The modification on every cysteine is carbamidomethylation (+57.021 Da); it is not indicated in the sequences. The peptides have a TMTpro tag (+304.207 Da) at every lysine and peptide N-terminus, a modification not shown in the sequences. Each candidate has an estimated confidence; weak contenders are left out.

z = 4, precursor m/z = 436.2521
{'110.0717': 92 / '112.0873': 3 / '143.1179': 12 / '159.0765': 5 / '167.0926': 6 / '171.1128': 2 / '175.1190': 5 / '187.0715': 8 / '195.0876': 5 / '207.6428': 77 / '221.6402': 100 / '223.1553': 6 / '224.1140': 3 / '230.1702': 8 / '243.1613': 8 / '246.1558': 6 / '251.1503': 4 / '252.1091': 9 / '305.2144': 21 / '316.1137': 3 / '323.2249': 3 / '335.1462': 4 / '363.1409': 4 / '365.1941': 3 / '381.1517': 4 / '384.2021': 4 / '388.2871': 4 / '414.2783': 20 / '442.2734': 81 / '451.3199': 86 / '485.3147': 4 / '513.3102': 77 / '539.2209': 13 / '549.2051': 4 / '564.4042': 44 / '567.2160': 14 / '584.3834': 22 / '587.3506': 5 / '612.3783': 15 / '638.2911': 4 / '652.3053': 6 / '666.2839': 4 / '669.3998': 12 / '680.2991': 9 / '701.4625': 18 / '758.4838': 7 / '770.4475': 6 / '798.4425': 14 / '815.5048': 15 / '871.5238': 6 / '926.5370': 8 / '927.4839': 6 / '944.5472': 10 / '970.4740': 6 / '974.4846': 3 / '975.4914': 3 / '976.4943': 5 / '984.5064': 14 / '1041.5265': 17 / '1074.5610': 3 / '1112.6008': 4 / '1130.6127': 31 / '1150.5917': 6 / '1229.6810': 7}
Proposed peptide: HAVGEEGGHIK - very strong, 99%
PTMs: only the fixed ones | Chemical formula: C64[13C]14H126N18[15N]4O22 | Calculated mass: 1740.9768 Da | Explained intensity: 79% | Bonds covered: 10 of 10 | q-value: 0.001 | Measured neutral mass: 1740.979 Da | Cleavage: one end was not made by the enzyme | Stretches of unproven order: none
Explained peaks: b1++ 221.6402, Imm-H 110.0717, y1+ 451.3199, b1+ 442.2734, b2+ 513.3102, y2+ 564.4042, y8+ 1130.6127, a3+ 584.3834, whole tag 305.2144, a1+ 414.2783, y3+ 701.4625, b8+ 1041.5265, y5+ 815.5048, b3+ 612.3783, b7+ 984.5064, b5+ 798.4425, b4+ 669.3998, int AV-CO 143.1179, y6+ 944.5472, int GGH 252.1091, y6-H2O+ 926.5370, int GE 187.0715, y9+ 1229.6810, y4+ 758.4838, int HI-CO 223.1553, b6+ 927.4839, a5+ 770.4475, int GH-CO 167.0926, int GH 195.0876, int GE-CO 159.0765, int HI 251.1503, int EGGH 381.1517, y8-H2O+ 1112.6008, a2+ 485.3147, int GEE 316.1137, int GGHI 365.1941, int AV 171.1128

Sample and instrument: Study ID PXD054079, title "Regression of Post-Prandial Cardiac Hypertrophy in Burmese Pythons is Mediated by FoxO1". The sample was prepared from Python bivittatus. Recorded for this sample: material: heart ventricle tissue; mixed: pooled feeding timepoints (TMT multiplex). The sample was digested using trypsin. Which instrument? Q Exactive HF-X. Peaks come from MaxQuant's processed lists, in which most multiply charged fragments are given as 1+.